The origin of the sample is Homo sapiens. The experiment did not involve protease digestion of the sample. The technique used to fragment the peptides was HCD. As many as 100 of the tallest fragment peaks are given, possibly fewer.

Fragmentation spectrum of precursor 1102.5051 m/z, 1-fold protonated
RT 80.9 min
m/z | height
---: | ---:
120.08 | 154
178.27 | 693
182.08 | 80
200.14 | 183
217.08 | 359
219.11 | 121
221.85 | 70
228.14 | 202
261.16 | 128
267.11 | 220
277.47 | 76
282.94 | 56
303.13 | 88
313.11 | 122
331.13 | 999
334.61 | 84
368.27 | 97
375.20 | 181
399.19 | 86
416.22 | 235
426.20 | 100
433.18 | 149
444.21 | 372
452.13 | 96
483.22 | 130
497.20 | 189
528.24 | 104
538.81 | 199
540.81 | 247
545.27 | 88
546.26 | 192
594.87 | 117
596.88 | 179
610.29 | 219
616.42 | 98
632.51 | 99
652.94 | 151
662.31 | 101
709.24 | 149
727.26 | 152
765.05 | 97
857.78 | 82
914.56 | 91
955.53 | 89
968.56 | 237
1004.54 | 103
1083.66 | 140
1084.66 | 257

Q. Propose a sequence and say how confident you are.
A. SENLFATTGY [very strong]

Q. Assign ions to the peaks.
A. 120.08 = immonium F, 182.08 = y1, 217.08 = b2, 303.13 = a3, 331.13 = b3, 375.20 = NLF internal, 416.22 = a4, 444.21 = b4, 662.31 = b6

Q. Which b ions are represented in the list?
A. b2, b3, b4 and b6.

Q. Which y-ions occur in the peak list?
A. y1.

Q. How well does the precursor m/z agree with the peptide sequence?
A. With a calculated m/z of 1102.5051, the error comes to 0.0 ppm.

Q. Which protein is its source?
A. Nucleoporin Nup37 (NUP37, Q8NFH4), residues 263 to 272.